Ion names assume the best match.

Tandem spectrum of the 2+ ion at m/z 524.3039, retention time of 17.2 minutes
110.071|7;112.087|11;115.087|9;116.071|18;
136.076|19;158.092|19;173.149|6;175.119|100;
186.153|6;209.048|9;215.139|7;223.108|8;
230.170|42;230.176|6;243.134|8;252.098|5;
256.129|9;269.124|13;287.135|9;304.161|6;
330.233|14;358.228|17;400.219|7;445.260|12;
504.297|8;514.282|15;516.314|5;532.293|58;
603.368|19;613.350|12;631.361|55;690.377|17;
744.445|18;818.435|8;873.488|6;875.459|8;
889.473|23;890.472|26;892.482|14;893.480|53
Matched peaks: 175.119 is y1, 304.161 is y2, 516.314 is y4, 690.377 is y6, 358.228 is b1, 445.260 is b2, 532.293 is b3, 631.361 is b4, 744.445 is b5, 873.488 is b6, 158.092 is y1-NH3, 287.135 is y2-NH3, 400.219 is y3-NH3, 514.282 is b3-H2O, 613.350 is b4-H2O, 330.233 is a1, 504.297 is a3, 603.368 is a4, 215.139 is LE-CO internal, 243.134 is LE internal, 112.087 is imm. R-NH3, 230.170 is tag ion
Ranked matches:
  (tmt)-QSSVLER (prob. 99%)
Modified residues: a TMT 6/10/11-plex tag on the N-terminus
Theoretical neutral mass: 1046.5923 Da
Precursor mass error: +0.9 ppm
Backbone bonds with an ion: 6 of 6
Source protein: Nucleoprotein TPR (TPR, P12270)
Location: 478-484
Organism: Homo sapiens
Observed mass: 1046.593 Da
Stretches of unproven order: none

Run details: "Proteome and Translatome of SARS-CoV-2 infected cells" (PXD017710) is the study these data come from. Sample from Homo sapiens. Recorded for this sample: run type: fraction series; material: cells; fraction: 2. The enzyme used for digestion was trypsin. Instrument and fragmentation method: Q Exactive HF, HCD.